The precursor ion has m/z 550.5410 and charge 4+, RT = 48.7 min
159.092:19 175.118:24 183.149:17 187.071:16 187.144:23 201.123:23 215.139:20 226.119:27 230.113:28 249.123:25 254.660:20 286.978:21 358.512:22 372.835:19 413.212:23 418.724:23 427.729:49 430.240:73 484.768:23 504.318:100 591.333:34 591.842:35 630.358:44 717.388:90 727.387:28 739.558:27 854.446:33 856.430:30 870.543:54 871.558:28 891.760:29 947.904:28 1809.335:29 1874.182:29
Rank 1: IDKGFNDDITLLHSSLPASR
Confidence: 90%
Modified residues: none; Chemical formula: C96H155N27O32; Calculated mass: 2198.1331 Da; Mass error: +0.8 ppm; Explained intensity: 37%; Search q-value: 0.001; Observed mass: 2198.135 Da; Order not fixed by the main ion series: I1-I9, T10-L12, S15-L16, P17-S19
Fragment annotation: y1 (175.118); a2 (201.123); y4-NH3 (413.212); y8-H2O^2+ (418.724); y8^2+ (427.729); y4 (430.240); y11^2+ (591.333); y6 (630.358); y7 (717.388); y8 (854.446)

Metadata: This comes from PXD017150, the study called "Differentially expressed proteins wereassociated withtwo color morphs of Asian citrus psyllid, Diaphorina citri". Organism: Diaphorina citri. The study compares protein profiles of blue and non-blue (gray and yellow) color morphs of the Asian citrus psyllid, which differ in flight capacity and in how efficiently they transmit the Huanglongbing-associated bacterium. It also asks how infection with that bacterium changes the abundance of immunity-related proteins in each morph. The digest was prepared with trypsin. Analysis was carried out on Q Exactive.